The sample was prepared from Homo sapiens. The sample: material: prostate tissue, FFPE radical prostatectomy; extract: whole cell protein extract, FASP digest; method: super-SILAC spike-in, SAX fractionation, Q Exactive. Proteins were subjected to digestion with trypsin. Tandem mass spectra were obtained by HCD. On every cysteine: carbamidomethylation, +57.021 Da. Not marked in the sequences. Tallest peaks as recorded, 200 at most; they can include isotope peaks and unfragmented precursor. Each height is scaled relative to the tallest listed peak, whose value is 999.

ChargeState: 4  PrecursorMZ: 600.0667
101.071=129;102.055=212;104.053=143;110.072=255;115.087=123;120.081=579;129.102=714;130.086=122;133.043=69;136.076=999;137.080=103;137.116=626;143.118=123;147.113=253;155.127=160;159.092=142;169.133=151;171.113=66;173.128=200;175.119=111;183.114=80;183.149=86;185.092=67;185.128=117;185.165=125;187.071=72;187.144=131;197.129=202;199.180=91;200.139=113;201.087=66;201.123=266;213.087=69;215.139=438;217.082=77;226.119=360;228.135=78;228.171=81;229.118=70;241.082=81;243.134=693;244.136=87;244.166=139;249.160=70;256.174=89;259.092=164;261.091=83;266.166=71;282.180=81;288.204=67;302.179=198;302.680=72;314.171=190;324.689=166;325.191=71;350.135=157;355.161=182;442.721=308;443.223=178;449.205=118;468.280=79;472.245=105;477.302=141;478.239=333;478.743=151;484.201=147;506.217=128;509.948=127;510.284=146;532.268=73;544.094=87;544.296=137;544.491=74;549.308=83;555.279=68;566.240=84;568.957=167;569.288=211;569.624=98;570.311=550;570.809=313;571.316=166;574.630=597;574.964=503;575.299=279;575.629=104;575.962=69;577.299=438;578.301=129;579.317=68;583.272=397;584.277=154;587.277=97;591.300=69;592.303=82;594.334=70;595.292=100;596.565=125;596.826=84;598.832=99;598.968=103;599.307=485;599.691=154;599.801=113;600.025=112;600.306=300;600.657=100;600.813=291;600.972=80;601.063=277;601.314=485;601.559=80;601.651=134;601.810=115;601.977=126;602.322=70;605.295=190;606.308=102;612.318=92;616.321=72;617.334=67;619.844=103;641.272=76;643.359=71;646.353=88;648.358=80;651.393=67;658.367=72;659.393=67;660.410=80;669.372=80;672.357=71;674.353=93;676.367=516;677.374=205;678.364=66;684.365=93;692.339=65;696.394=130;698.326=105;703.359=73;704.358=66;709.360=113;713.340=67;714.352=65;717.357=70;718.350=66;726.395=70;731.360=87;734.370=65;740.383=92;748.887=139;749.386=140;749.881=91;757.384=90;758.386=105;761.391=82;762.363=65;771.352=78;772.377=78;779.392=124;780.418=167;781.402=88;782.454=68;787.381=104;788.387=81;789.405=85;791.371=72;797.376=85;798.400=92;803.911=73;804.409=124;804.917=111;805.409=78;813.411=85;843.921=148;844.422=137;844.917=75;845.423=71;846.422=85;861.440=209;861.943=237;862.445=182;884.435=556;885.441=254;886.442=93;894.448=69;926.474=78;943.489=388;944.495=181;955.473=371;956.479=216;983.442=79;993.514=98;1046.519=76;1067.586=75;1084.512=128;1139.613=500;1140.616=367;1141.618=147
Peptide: VKEGYVPQEEVPVYENKYVK (prob. 0.90)
Modified residues: none | Chemical formula: C111H169N25O34 | Calculated mass: 2396.2264 Da | Precursor mass error: +4.7 ppm | Matched intensity: 34% | Cleavages seen: 11 of 19 | Protein: Partner of Y14 and mago (PYM1, Q9BRP8) | Position in protein: 32-51 | Protein's organism: Homo sapiens | Measured neutral mass: 2396.238 Da | Stretches of unproven order: E3-Y5, P7-Q8, P12-V13, E15-V19
Ions assigned:
136.076  imm(Y)
129.102  y1-H2O+
574.630  y14+++
570.311  y9++
676.367  b6+
574.964  y14+++ iso1
1139.613  y9+
577.299  b5+
583.272  int PQEEV
943.489  y7+
1140.616  y9+ iso1
570.809  y9++ iso1
575.299  y19++++
147.113  y1+
861.943  y14++ iso1
102.055  imm(E)
861.440  y14++
677.374  b6+ iso1
355.161  int PQE
862.445  y14++ iso2
944.495  y7+ iso1
780.418  y6+
571.316  y9++ iso2
350.135  int EGY
584.277  int PQEEV iso1
484.201  int PQEE
1141.618  y9+ iso2
749.386  y12++ iso1
748.887  y12++
578.301  b5+ iso1
101.071  imm(Q)
804.409  y13-NH3++
130.086  y1-NH3+
449.205  int EGYV
804.917  y13-NH3++ iso1
472.245  y7++
619.844  y10++
137.080  imm(Y) iso1
684.365  y11++
749.881  y12++ iso2
549.308  a5+
228.171  b2+
803.911  y13-H2O++